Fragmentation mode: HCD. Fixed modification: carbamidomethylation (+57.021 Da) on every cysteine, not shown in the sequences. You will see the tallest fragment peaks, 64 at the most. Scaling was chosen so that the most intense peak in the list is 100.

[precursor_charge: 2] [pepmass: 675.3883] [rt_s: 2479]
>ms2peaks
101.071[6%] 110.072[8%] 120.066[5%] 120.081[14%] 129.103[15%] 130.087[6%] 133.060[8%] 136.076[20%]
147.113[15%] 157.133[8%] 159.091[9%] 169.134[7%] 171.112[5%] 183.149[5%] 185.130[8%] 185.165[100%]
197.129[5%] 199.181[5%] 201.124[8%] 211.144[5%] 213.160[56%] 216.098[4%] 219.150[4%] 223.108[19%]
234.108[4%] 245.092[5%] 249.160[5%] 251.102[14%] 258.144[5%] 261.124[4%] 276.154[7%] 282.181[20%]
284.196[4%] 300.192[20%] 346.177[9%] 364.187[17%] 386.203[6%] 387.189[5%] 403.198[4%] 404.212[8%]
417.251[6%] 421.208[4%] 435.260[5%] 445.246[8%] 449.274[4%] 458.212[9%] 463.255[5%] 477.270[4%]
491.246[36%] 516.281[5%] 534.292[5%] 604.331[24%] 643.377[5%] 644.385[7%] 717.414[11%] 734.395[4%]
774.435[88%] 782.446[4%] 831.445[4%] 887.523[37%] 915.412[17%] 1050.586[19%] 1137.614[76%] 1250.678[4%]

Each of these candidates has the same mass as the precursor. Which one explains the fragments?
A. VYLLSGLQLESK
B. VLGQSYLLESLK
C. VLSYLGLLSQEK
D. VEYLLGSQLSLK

(C)
How many b and y ions match? 5 for A, 4 for B, 13 for C and 2 for D.

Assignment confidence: 0.99
Fragment assignments: 101.071 (Q immonium) | 129.103 (y1-18) | 130.087 (y1-17) | 136.076 (Y immonium) | 147.113 (y1) | 171.112 (internal-LG) | 185.165 (a2) | 201.124 (internal-LS) | 213.160 (b2) | 216.098 (internal-SQ) | 223.108 (internal-SY-28) | 251.102 (internal-SY) | 258.144 (y2-18) | 276.154 (y2) | 282.181 (b3-18) | 284.196 (internal-LGL) | 300.192 (b3) | 346.177 (internal-LSY-18) | 364.187 (internal-LSY) | 386.203 (y3-18) | 387.189 (y3-17) | 404.212 (y3) | 421.208 (internal-SYLG) | 435.260 (y8-18^2+) | 445.246 (b4-18) | 463.255 (b4) | 477.270 (internal-LSYL) | 491.246 (y4) | 604.331 (y5) | 717.414 (y6) | 774.435 (y7) | 887.523 (y8) | 1050.586 (y9) | 1137.614 (y10)